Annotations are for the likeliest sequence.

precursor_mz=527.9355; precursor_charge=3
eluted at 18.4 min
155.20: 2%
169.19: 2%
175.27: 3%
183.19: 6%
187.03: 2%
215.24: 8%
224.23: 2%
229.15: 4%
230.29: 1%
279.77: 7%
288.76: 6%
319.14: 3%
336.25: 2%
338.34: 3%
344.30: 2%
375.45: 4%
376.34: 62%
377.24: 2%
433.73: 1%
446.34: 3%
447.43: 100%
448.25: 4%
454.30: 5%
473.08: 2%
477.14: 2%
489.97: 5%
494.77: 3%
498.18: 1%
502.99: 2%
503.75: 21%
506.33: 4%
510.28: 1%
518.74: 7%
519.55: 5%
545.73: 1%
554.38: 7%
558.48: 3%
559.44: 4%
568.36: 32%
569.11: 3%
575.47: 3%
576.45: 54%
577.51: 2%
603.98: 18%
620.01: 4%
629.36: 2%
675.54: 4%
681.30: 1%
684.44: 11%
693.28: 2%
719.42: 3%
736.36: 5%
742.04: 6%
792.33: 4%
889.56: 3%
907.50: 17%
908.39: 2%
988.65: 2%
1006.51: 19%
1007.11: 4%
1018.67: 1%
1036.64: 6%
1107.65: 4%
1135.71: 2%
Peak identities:
376.34	y1 +K[TMT6plex]
447.43	y2 +A
576.45	y3 +E
288.76	y3^2+
675.54	y4 +V
338.34	y4^2+
620.01	y8^2+
684.44	y9^2+ +E
742.04	y10^2+ +D
215.24	b2 +VD
629.36	b5 +EER
792.33	b6 +Y
907.50	b7 +D
454.30	b7^2+
1006.51	b8 +V
503.75	b8^2+
568.36	b9^2+ +E
603.98	b10^2+ +A
558.48	y3-18
377.24	y1 M+1
448.25	y2 M+1
577.51	y3 M+1
908.39	b7 M+1
Sequences that fit: {"VDEERYDVEAK[TMT6plex]": "99%"}
Mods: a TMT 6/10/11-plex tag on K11 | Chemical formula: C65[13C]4H109N16[15N]O25 | Share of listed intensity explained: 76% | Cleavages seen: 9 of 10 | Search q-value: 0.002 | Organism: Mus musculus | Observed mass: 1580.785 Da | Residues whose order the peaks leave open: E4-R5

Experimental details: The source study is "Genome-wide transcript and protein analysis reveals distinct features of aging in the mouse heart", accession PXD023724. The analysed material came from Mus musculus. Digest: trypsin. MS/MS on Orbitrap Fusion, fragmentation by CID. Fragment m/z values are accurate only to about 0.5.